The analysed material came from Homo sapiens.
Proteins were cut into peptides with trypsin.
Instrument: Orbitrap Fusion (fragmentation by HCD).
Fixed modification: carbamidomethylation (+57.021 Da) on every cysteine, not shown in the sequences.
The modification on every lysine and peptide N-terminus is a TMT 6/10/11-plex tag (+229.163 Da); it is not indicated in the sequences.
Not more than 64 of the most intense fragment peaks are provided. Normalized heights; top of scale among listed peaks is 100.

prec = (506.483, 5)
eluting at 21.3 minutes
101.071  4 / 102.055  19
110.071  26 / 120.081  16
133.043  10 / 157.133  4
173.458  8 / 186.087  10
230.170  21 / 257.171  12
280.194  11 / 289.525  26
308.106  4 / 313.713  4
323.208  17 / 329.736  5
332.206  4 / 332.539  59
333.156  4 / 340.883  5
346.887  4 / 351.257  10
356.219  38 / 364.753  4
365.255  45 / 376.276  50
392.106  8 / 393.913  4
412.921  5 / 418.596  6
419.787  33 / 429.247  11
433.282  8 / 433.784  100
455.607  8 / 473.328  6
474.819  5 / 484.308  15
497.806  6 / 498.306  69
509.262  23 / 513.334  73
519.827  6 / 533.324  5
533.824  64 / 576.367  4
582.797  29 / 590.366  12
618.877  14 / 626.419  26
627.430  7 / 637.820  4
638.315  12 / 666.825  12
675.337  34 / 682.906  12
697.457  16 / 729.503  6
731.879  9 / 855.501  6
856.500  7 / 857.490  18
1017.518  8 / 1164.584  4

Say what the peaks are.
* 376.276 = y_1 +K
* 513.334 = y_2 +H
* 257.171 = y_2++
* 626.419 = y_3 +L
* 313.713 = y_3++
* 697.457 = y_4 +A
* 857.490 = y_5 +C
* 429.247 = y_5++
* 1017.518 = y_6 +C
* 509.262 = y_6++
* 1164.584 = y_7 +F
* 582.797 = y_7++
* 675.337 = y_9++ +GQ
* 731.879 = y_10++ +L
* 329.736 = b_2++ +KA
* 729.503 = b_3 +A
* 365.255 = b_3++
* 433.784 = b_4++ +H
* 289.525 = b_4+++
* 498.306 = b_5++ +E
* 332.539 = b_5+++
* 533.824 = b_6++ +A
* 356.219 = b_6+++
* 590.366 = b_7++ +L
* 393.913 = b_7+++
* 618.877 = b_8++ +G
* 412.921 = b_8+++
* 682.906 = b_9++ +Q
* 455.607 = b_9+++
* 638.315 = y_8-NH3++
* 666.825 = y_9-NH3++
* 186.087 = int. GQ
* 308.106 = int. FC
* 333.156 = int. GQF
* 392.106 = int. CCA
* 101.071 = imm(Q)
* 102.055 = imm(E)
* 110.071 = imm(H)
* 120.081 = imm(F)
* 133.043 = imm(C(cam))
* 230.170 = whole tag

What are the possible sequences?
KAAHEALGQFCCALHK (confidence 99%)

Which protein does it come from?
Importin-4 (IPO4, Q8TEX9), residues 715 to 730.